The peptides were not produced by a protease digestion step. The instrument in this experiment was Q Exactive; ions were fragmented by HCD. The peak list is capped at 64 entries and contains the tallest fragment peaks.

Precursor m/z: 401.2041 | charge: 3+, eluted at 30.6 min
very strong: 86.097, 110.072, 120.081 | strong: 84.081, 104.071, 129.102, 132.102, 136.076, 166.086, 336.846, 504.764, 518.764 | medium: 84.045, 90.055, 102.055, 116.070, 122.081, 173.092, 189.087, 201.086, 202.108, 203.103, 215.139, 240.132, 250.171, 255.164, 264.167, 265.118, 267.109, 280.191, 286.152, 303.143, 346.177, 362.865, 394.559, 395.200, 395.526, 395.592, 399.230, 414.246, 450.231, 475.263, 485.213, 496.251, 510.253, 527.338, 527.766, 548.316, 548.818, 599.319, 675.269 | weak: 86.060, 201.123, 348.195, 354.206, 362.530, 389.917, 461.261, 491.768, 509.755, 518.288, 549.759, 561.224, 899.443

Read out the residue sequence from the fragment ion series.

Precursor at m/z 401.2041 and 3+, hence neutral mass 1200.590 Da.

y series | from C-terminus | start H2O + H+ (19.018):
y1 166.086: +147.068 = F
y2 303.143: +137.057 = H
y4 561.224: +258.081 = a mass that would fit E + E
y5 675.269: +114.045 = N
Beyond the last y ion, up to the whole peptide (MH+): 526.33 = residues left unassigned

b series, reading in from the N-terminus, initial value a proton (1.007):
b2 286.152: +285.145 = a gap that fits E + R, or V + W (order open)
b3 414.246: +128.094 = K
b4 527.338: +113.092 = L/I

Putting the steps together: {285.145}KLN{258.081}HF. This is not a full sequence. L is written for L/I.

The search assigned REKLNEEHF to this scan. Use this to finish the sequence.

- RE: calculated 285.144, observed 285.145
- EE: calculated 258.085, observed 258.081
The peptide's calculated mass is 1200.589 Da.

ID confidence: 99%
Ions assigned: y1 = 166.086, y2 = 303.143, y4 = 561.224, y5 = 675.269, b2 = 286.152, b3 = 414.246, b4 = 527.338, b4²⁺ = 264.167, b7 = 899.443, b7²⁺ = 450.231, b8²⁺ = 518.764, b4-H2O²⁺ = 255.164, b8-H2O²⁺ = 509.755, b8-NH3²⁺ = 510.253, parent-H2O³⁺ = 395.200, parent-NH3³⁺ = 395.526, internal EH = 267.109, immonium E-H2O = 84.045, immonium K-NH3 = 84.081, immonium L/I = 86.097, immonium E = 102.055, immonium H = 110.072, immonium F = 120.081